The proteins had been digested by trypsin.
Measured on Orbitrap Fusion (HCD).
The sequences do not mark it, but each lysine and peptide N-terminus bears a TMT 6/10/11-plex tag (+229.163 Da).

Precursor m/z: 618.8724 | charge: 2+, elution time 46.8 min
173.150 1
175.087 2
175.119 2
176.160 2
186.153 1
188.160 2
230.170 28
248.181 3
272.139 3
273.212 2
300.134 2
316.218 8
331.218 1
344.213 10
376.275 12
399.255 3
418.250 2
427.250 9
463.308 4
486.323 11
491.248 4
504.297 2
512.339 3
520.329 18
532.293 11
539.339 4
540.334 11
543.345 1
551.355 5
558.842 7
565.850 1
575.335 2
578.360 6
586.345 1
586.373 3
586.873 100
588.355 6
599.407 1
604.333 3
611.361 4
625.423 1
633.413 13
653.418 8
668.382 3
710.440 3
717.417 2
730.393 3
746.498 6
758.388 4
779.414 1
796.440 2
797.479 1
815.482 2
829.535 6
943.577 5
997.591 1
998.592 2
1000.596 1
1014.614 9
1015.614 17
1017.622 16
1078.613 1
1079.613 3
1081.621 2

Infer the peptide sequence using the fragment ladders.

Precursor m/z 618.8724, charge 2+, neutral mass 1235.730 Da.

y-ion series, C-terminus onward, starting at 19.018 (water plus a proton):
y1 376.275: +357.257 = K(+229.16)
y2 463.308: +87.033 = S
y3 520.329: +57.021 = G
y4 633.413: +113.084 = L/I
y5 746.498: +113.085 = L/I
Step from the last y ion to MH+: 490.24 = a mass that would fit M(+15.99) + N, after taking off the terminal +229.16

b series from the N-terminal end, starting value H+ (1.007):
b1 344.213: +343.206 = N with the terminal +229.16
b2 491.248: +147.035 = M(+15.99)
b3 604.333: +113.085 = L/I
b4 717.417: +113.084 = L/I
From the final b ion to the full peptide (MH+, water subtracted): 501.31 = a stretch that the mass alone does not identify

The matching peptide is NM[Oxidation]IIGSK; 1235.731 Da is its calculated mass. Caveat: nothing in these steps tells L from I.

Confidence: 0.99
Peak identities: 230.170 (intact tag) | 316.218 (a1) | 344.213 (b1) | 376.275 (y1) | 427.250 (b2-CH4SO) | 463.308 (y2) | 491.248 (b2) | 520.329 (y3) | 540.334 (b3-CH4SO) | 586.873 (precursor-CH4SO²⁺) | 604.333 (b3) | 633.413 (y4) | 653.418 (b4-CH4SO) | 710.440 (b5-CH4SO) | 717.417 (b4) | 746.498 (y5) | 829.535 (y6-CH4SO)